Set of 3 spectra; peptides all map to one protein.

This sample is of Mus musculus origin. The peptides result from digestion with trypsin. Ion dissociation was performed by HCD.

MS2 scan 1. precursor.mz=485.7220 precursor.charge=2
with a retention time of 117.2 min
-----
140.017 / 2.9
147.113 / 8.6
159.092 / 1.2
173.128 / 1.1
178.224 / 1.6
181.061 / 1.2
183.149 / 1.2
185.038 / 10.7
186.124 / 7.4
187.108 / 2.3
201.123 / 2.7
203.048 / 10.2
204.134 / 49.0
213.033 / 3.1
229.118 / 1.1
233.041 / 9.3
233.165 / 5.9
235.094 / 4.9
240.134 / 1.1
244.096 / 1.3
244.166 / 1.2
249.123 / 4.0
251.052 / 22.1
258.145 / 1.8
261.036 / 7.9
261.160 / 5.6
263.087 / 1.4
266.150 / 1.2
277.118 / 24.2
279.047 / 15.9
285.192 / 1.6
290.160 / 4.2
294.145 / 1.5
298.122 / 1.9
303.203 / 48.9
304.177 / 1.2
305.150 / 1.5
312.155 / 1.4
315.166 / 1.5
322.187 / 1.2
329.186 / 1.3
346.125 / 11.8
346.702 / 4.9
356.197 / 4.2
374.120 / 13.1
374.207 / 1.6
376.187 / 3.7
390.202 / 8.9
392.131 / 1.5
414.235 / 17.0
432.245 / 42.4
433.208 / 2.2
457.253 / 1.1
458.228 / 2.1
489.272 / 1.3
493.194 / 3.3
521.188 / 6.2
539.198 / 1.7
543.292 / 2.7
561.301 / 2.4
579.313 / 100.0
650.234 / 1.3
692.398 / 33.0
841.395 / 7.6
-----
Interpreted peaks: 147.11: y1, 186.12: y2-18, 187.11: y2-17, 201.12: internal EV-28, 204.13: y2, 229.12: internal EV, 233.17: internal IF-28, 235.09: internal C(+45.99)I-28, 249.12: internal FE-28, 251.05: a2, 261.04: b2-18, 261.16: internal IF, 263.09: internal C(+45.99)I, 277.12: internal FE, 279.05: b2, 285.19: y3-18, 290.16: y5(2+), 303.20: y3, 346.70: y6(2+), 374.12: b3-18, 376.19: internal FEV, 390.20: internal IFE, 392.13: b3, 414.24: y4-18, 432.25: y4, 433.21: internal FEVG, 489.27: internal IFEV, 521.19: b4-18, 539.20: b4, 561.30: y5-18, 579.31: y5, 650.23: b5-18, 692.40: y6, 841.40: y7
First choice: EC(+45.99)IFEVGK 99%

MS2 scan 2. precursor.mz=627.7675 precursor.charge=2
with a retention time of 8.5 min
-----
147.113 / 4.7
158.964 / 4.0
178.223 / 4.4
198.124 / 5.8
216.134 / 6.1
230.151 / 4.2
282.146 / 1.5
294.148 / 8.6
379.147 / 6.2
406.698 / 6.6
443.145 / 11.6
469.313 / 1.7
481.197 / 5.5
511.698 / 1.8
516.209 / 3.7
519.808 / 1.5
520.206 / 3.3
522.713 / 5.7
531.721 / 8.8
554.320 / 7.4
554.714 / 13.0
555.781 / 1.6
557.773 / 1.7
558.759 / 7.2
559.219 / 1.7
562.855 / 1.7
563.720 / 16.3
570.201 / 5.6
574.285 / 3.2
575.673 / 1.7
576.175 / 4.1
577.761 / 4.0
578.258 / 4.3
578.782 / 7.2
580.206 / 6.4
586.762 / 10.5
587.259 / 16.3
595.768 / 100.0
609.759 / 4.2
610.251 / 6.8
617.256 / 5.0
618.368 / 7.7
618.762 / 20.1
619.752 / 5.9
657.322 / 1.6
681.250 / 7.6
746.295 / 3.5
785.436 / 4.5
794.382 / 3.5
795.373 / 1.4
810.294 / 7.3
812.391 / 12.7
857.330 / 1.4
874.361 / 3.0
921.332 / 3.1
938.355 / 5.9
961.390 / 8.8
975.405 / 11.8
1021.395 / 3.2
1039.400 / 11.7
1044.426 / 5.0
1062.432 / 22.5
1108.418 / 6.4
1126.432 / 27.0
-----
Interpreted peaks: 147.11: y1, 198.12: b2-18, 216.13: b2, 230.15: y2-64, 294.15: y2, 379.15: y3-64, 406.70: b7(2+), 443.15: y3, 481.20: b8(2+), 516.21: y4-64, 520.21: y8(2+), 531.72: y9-64(2+), 554.71: b9(2+), 563.72: y9(2+), 574.29: b5, 580.21: y4, 595.77: parent-64(2+), 617.26: y5-64, 618.76: parent-18(2+), 657.32: b6-18, 681.25: y5, 746.30: y6-64, 794.38: b7-18, 810.29: y6, 812.39: b7, 874.36: y7-64, 921.33: y7-17, 938.36: y7, 961.39: b8, 975.41: y8-64, 1021.40: y8-18, 1039.40: y8, 1044.43: b9-64, 1062.43: y9-64, 1108.42: b9, 1126.43: y9
First choice: KSTQETHC(+45.99)M(+15.99)K 99%

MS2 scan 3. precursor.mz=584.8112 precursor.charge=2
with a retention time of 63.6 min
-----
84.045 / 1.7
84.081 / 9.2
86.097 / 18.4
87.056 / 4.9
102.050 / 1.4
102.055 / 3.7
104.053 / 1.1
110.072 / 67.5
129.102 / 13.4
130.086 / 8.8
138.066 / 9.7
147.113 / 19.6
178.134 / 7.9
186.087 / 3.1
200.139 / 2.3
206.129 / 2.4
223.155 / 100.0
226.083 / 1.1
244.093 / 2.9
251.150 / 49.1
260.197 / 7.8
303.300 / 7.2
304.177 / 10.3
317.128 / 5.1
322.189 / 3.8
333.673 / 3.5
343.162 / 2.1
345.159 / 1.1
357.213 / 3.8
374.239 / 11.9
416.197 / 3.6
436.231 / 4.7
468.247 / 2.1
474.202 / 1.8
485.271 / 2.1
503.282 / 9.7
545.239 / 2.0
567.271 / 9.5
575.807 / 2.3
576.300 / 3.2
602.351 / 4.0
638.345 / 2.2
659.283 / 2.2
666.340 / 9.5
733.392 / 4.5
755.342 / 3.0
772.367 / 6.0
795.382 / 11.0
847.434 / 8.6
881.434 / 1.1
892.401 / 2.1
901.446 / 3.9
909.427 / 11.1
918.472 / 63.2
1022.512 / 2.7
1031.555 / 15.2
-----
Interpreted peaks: 84.05: imm(E-18), 84.08: imm(K-17), 86.10: imm(L/I), 87.06: imm(N), 102.06: imm(E), 104.05: imm(M), 110.07: imm(H), 129.10: y1-18, 130.09: y1-17, 147.11: y1, 186.09: internal AN, 223.16: a2, 226.08: internal EN-18, 244.09: internal EN, 251.15: b2, 260.20: y2, 304.18: b3-18, 317.13: internal ANM, 322.19: b3, 333.67: b6(2+), 343.16: internal VEN, 345.16: internal NMV, 357.21: y3-17, 374.24: y3, 416.20: internal ANMV, 436.23: b4, 474.20: internal NMVE, 485.27: y4-18, 503.28: y4, 567.27: b5, 575.81: parent-18(2+), 576.30: parent-17(2+), 602.35: y5, 638.35: a6, 666.34: b6, 733.39: y6, 795.38: b7, 847.43: y7, 881.43: a8, 892.40: b8-17, 901.45: y8-17, 909.43: b8, 918.47: y8, 1022.51: b9, 1031.56: y9
First choice: HIANMVENLK 99%

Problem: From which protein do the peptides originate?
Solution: E3 ubiquitin-protein ligase TRIM21 (Trim21, Q62191).

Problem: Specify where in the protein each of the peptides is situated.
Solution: ECIFEVGK (42-49), HIANMVENLK (72-81), KSTQETHCMK (89-98).

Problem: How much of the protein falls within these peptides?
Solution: They account for 28 of the protein's 470 residues (6%).